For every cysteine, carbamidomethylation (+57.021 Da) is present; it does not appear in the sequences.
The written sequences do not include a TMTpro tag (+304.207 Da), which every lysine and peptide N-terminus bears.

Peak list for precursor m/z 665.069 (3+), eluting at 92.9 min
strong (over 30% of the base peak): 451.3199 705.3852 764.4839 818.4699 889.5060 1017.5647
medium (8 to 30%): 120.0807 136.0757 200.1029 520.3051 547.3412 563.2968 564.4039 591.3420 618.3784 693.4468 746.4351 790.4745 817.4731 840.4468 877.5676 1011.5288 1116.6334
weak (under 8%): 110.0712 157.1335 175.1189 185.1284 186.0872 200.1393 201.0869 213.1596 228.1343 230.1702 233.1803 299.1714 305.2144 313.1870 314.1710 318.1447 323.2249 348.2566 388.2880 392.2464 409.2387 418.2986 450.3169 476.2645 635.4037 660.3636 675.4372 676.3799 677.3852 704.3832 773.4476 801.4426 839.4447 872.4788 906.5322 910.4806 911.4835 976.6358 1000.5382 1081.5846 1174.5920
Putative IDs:
* SQANIAQVLAELK [very strong]
PTMs: only the fixed ones
Explained intensity: 74%
Bond coverage: 12 of 12
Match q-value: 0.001
Residues the ladder does not order: none
Interpreted peaks:
157.1335  int. IA-CO
185.1284  int. IA
186.0872  int. AN
200.1029  int. QA
200.1393  int. NI-CO
201.0869  int. AE
213.1596  int. VL
228.1343  int. NI
299.1714  int. ANI
305.2144  intact tag
313.1870  int. IAQ
314.1710  int. LAE
392.2464  b(1)+
451.3199  y(1)+
520.3051  b(2)+
564.4039  y(2)+
591.3420  b(3)+
675.4372  y(3)-H2O+
677.3852  a(4)+
693.4468  y(3)+
705.3852  b(4)+
764.4839  y(4)+
790.4745  a(5)+
801.4426  b(5)-NH3+
818.4699  b(5)+
872.4788  b(6)-NH3+
877.5676  y(5)+
889.5060  b(6)+
976.6358  y(6)+
1000.5382  b(7)-NH3+
1017.5647  b(7)+
1116.6334  b(8)+

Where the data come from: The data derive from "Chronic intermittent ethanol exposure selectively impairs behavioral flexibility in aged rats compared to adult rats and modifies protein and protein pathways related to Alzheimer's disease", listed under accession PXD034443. Source organism: Rattus norvegicus. The peptides come from proteins digested with trypsin. The instrument was Q Exactive HF.